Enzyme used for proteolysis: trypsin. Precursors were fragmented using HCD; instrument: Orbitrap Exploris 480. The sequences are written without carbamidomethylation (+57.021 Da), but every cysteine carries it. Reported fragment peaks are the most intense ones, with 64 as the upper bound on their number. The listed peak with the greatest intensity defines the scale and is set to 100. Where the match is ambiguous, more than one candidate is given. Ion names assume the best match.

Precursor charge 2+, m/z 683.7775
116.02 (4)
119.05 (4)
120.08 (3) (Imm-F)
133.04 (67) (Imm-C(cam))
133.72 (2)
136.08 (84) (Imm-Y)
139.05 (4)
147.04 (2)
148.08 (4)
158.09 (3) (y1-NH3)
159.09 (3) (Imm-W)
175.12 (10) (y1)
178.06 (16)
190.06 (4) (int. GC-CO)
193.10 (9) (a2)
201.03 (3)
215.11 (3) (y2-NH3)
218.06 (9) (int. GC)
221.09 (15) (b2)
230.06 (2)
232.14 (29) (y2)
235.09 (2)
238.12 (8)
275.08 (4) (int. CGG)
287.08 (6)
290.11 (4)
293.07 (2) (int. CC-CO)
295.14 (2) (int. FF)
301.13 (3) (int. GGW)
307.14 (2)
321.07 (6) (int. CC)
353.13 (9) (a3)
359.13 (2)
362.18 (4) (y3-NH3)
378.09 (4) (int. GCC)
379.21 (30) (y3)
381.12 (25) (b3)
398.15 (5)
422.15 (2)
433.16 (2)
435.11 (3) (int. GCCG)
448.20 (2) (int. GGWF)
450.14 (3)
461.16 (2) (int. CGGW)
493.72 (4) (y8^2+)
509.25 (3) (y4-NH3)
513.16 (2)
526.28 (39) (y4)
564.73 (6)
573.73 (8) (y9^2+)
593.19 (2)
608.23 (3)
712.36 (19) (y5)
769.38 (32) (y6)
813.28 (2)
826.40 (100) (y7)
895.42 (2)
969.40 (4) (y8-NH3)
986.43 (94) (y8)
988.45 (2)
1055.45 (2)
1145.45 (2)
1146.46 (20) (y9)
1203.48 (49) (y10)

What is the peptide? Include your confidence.
YGCCGGWFFGR (prob. 0.99)

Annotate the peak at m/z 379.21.
m/z 379.21 corresponds to y3, i.e. the last 3 residues (FGR), charge 1+.

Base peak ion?
mz=826.40; ion=y7; description=the last 7 residues (GGWFFGR), charge 1+